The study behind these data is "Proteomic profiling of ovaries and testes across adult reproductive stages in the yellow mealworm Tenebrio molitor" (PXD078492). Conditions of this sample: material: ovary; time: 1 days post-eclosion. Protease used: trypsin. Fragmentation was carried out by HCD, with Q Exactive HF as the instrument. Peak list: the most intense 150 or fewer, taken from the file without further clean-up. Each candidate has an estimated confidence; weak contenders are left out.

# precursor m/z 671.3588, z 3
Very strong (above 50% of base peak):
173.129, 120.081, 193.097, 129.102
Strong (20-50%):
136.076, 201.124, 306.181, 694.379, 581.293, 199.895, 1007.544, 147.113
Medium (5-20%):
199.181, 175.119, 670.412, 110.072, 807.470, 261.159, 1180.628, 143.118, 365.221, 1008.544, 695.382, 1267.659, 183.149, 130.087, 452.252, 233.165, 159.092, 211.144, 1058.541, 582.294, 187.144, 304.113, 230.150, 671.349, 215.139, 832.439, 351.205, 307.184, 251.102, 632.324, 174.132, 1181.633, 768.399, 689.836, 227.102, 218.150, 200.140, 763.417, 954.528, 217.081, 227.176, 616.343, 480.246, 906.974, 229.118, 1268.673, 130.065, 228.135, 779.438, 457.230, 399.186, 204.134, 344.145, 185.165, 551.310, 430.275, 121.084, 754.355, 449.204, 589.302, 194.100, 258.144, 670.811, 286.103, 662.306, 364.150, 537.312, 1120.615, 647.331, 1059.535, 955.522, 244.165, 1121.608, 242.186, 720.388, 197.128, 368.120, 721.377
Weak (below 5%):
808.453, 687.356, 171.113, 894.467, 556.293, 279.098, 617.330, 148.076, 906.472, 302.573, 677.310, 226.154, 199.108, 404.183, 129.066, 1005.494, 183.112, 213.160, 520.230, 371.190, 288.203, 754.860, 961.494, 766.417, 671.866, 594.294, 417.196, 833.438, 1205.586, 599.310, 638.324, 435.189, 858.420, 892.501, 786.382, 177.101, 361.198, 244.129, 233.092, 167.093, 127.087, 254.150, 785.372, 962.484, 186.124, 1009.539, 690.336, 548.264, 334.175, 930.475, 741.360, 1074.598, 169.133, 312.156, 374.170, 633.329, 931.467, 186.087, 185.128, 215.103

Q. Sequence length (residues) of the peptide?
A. 18 residues in total.

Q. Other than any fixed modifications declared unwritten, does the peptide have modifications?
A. The answer is no.

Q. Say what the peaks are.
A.
147.113  y1
218.150  y2
365.221  y3
183.112  y3++
480.246  y4
581.293  y5
694.379  y6
807.470  y7
954.528  y8
1180.628  y10
1267.659  y11
906.472  y16++
201.124  b2
417.196  b4
832.439  b8
1058.541  b10
129.102  y1-H2O
130.087  y1-NH3
200.140  y2-H2O
399.186  b4-H2O
599.310  b6-H2O
594.294  b11-H2O++
173.129  a2
286.103  int TDS-H2O
304.113  int TDS
364.150  int TDF
374.170  int PEF
435.189  int TDFA
120.081  Imm-F
121.084  Imm-F isotope
174.132  a2 isotope
582.294  y5 isotope
695.382  y6 isotope
833.438  b8 isotope
906.974  y16++ isotope
1059.535  b10 isotope
1181.633  y10 isotope
1268.673  y11 isotope

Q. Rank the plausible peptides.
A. SLTDSLKSPEFLITDFAK, 0.99

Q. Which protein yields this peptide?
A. E1 ubiquitin-activating enzyme (GEV33_010081, A0A8J6H6A9), residues 502 to 519.